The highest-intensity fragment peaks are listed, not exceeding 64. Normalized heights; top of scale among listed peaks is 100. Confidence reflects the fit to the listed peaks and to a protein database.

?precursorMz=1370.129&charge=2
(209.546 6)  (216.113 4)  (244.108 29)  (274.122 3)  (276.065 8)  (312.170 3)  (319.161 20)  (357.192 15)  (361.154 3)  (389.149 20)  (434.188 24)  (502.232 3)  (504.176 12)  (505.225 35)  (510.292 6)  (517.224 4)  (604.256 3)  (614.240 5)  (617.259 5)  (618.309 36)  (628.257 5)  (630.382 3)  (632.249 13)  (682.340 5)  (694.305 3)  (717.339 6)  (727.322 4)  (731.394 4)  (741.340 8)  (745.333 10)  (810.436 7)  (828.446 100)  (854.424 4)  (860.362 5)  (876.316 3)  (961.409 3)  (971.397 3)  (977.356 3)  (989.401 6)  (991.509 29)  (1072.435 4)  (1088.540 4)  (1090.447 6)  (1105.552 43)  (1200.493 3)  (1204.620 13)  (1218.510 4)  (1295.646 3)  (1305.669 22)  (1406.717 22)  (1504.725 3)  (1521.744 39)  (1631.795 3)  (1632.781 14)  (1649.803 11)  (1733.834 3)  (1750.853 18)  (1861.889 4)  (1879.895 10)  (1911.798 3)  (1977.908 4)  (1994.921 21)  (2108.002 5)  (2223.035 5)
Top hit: GWIC[+57.0215]DIDETQN[+0.9840]TTVNYPILADGDK [high, 99%]
Modifications: carbamidomethylation on C4 and deamidation on N11
Formula: C118H179N29O44S
Theoretical neutral mass: 2738.2381 Da
Share of listed intensity explained: 92%
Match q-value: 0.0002
Source protein: Rehydrin (slr1198, P73348)
Position in protein: 79-102
Protein's organism: Synechocystis sp.
Precursor neutral mass: 2738.243 Da
Ions assigned: y3+ 319.161; y4+ 434.188; y5+ 505.225; y6+ 618.309; y7+ 731.394; y8+ 828.446; y9+ 991.509; y10+ 1105.552; y11+ 1204.620; y12+ 1305.669; y13+ 1406.717; y14+ 1521.744; y15+ 1649.803; y16+ 1750.853; y17+ 1879.895; y18+ 1994.921; y19+ 2108.002; y20+ 2223.035; b2+ 244.108; b3+ 357.192; b4+ 517.224; b5+ 632.249; b6+ 745.333; b7+ 860.362; b8+ 989.401; b9+ 1090.447; b10+ 1218.510; b16+ 1911.798; y8-H2O+ 810.436; y14-NH3+ 1504.725; y15-H2O+ 1631.795; y15-NH3+ 1632.781; y16-NH3+ 1733.834; y17-H2O+ 1861.889; y18-NH3+ 1977.908; b5-H2O+ 614.240; b6-H2O+ 727.322; b8-H2O+ 971.397; b9-H2O+ 1072.435; b10-H2O+ 1200.493; a2+ 216.113; a5+ 604.256; a6+ 717.339; a8+ 961.409; int. IC[+57.0215] 274.122; int. C[+57.0215]D 276.065; int. IC[+57.0215]D 389.149; int. IC[+57.0215]DI 502.232; int. C[+57.0215]DID 504.176; int. PILAD 510.292

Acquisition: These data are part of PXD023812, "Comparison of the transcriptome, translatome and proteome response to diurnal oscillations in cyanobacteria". Organism(s): Synechocystis sp. PCC 6803 substr. GT-I. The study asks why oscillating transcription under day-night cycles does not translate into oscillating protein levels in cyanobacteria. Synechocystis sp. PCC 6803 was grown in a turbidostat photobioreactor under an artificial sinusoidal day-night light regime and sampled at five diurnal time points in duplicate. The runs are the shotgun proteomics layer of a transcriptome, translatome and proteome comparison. Sample details: strain: PCC 6803 substrain GT-I; material: cells; medium: BG-11; setting: turbidostat photobioreactor, artificial day-night light regime, 7% CO2. Digestion was done with trypsin. For these measurements the instrument was Q Exactive HF and fragmentation was done by HCD.